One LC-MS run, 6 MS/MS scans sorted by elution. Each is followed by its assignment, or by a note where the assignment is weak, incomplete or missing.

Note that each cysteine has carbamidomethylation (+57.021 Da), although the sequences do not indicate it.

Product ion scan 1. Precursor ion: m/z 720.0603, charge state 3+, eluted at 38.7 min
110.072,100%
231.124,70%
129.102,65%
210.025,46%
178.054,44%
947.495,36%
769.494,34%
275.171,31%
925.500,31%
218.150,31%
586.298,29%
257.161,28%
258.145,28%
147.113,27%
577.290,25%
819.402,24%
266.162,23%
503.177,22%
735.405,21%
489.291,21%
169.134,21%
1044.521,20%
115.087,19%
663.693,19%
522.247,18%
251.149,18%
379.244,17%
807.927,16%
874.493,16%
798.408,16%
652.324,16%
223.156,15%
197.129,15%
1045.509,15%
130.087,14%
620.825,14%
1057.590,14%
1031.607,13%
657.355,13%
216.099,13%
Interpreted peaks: 110.072 is Imm-H | 129.102 is y1-H2O+ | 130.087 is y1-NH3+ | 147.113 is y1+ | 258.145 is y2-H2O+ | 266.162 is b2+ | 379.244 is b3+ | 577.290 is b10-H2O++ | 586.298 is b10++ | 735.405 is b6+ | 798.408 is b14-H2O++ | 874.493 is y7+ | 947.495 is b8+ | 1057.590 is y9-NH3+
Best candidate: KHLEINPDHSIVETLRQ[Deamidated]K
Est. probability: 0.60
Close rivals: KHLEINPDHSIVETLRQK picked at isotope +1 - 0.10
A deamidated peptide is hard to tell from a heavier isotope of the unmodified one.

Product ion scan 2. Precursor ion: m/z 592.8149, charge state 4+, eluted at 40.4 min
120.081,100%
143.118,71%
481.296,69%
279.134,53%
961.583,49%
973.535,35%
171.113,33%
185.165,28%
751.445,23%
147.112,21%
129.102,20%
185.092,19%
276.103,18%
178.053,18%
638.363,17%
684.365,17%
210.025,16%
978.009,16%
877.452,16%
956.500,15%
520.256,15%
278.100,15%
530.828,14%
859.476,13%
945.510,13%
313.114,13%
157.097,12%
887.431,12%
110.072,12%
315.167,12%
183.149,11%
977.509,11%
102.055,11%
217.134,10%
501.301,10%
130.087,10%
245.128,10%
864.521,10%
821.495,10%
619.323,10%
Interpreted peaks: 110.072 is Imm-H | 120.081 is Imm-F | 129.102 is y1-H2O+ | 130.087 is y1-NH3+ | 143.118 is a2+ | 147.112 is y1+ | 171.113 is b2+ | 315.167 is y3-NH3+ | 520.256 is y5+ | 619.323 is y6+ | 684.365 is y19+++ | 877.452 is y16++ | 945.510 is y18-CH4SO++ | 977.509 is y18++ | 978.009 is y18++ isotope
Best candidate: AVFPSIVGRPR[Deamidated]HQGVM[Oxidation]VGMGQK
Est. probability: 0.35
Close rivals: AVFPSIVGRPRHQ[Deamidated]GVM[Oxidation]VGMGQK - 0.25; AVFPSIVGR[Deamidated]PRHQGVM[Oxidation]VGMGQK - 0.25
The fragments leave the site open.

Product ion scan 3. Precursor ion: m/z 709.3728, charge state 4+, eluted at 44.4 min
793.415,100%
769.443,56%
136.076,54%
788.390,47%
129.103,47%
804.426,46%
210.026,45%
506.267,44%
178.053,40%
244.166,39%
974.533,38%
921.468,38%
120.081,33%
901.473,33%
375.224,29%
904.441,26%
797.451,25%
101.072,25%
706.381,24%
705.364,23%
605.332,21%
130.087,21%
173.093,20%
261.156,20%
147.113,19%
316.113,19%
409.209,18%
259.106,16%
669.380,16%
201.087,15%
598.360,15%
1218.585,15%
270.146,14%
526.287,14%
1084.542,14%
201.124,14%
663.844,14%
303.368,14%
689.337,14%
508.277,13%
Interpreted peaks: 101.072 is Imm-Q | 120.081 is Imm-F | 129.103 is y1-H2O+ | 130.087 is y1-NH3+ | 147.113 is y1+ | 259.106 is int(SGN) | 375.224 is y3+ | 506.267 is y4+ | 598.360 is b5+ | 605.332 is y5+ | 706.381 is y6+ | 793.415 is y7+ | 797.451 is b7+ | 904.441 is y8-NH3+ | 921.468 is y8+
Best candidate: KILENAQRFNQAQSGNIQSTVMLDK picked at isotope +1
Est. probability: 0.85
Bonds covered: 9 of 24; Species: Homo sapiens; Stretches of unproven order: K1-N5, A6-Q7, R8-I17, L23-D24

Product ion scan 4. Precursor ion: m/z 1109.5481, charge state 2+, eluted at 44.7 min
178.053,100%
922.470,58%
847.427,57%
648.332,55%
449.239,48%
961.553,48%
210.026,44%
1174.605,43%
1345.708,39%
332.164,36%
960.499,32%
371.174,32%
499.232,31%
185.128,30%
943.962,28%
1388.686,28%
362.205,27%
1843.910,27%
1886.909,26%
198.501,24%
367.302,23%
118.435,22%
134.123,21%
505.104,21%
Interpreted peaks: 185.128 is b2+ | 332.164 is b3+ | 362.205 is y4+ | 371.174 is int(PCI) | 449.239 is y5+ | 648.332 is y7+ | 847.427 is y9+ | 943.962 is y18++ | 960.499 is y10+ | 1174.605 is y12+
Best candidate: AIM[Oxidation]PCIQ[Deamidated]GRDVIAQAQSGTGK
Est. probability: 0.90
Bonds covered: 8 of 20; Stretches of unproven order: A1-I2, P4-R9, D10-V11, A13-Q14, A15-Q16, G18-K21

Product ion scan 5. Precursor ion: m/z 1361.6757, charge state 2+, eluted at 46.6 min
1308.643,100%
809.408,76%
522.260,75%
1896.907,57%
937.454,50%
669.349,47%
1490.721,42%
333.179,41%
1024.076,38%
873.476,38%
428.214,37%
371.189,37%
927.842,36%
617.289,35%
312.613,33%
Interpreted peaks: 522.260 is y4+ | 809.408 is y7+ | 937.454 is y8+ | 1308.643 is y12+ | 1490.721 is y14-NH3+ | 1896.907 is y17+
Best candidate: ILEN[Deamidated]AQRFNQAQSGNIQSTVM[Oxidation]LDK
Est. probability: 0.20
Close rivals: ILENAQRFN[Deamidated]QAQSGNIQSTVM[Oxidation]LDK - 0.15; ILENAQRFNQAQ[Deamidated]SGNIQSTVM[Oxidation]LDK - 0.10; ILENAQ[Deamidated]RFNQAQSGNIQSTVM[Oxidation]LDK - 0.05

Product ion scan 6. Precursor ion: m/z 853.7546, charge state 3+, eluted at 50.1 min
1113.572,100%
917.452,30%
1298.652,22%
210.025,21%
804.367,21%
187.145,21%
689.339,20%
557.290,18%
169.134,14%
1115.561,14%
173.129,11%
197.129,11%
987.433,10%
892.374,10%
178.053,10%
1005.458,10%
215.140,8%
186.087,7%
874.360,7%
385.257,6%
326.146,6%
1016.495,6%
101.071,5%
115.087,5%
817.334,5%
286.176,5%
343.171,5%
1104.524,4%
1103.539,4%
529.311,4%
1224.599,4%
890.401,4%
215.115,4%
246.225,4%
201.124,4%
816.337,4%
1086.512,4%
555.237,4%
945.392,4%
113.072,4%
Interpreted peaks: 187.145 is a2+ | 197.129 is b2-H2O+ | 215.140 is b2+ | 286.176 is b3+ | 343.171 is int(RGQ[Deamidated]) | 385.257 is y3+ | 529.311 is y5+ | 557.290 is y10++ | 689.339 is y6+ | 804.367 is y7+ | 817.334 is b8-H2O+ | 874.360 is b9-H2O+ | 892.374 is b9+ | 917.452 is y8+ | 1005.458 is b10+ | 1086.512 is b11-H2O+ | 1104.524 is b11+ | 1113.572 is y10+ | 1224.599 is y11-H2O+
Best candidate: TIAM[Oxidation]DGTEGLVRGQ[Deamidated]PVLDCGSPIR
Est. probability: 0.60
Close rivals: TIAM[Oxidation]DGTEGLVRGQPVLDCGSPIR picked at isotope +1 - 0.30
A deamidated peptide is hard to tell from a heavier isotope of the unmodified one.

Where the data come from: The proteins underwent trypsin digestion. Spectra were recorded on Q Exactive using HCD fragmentation.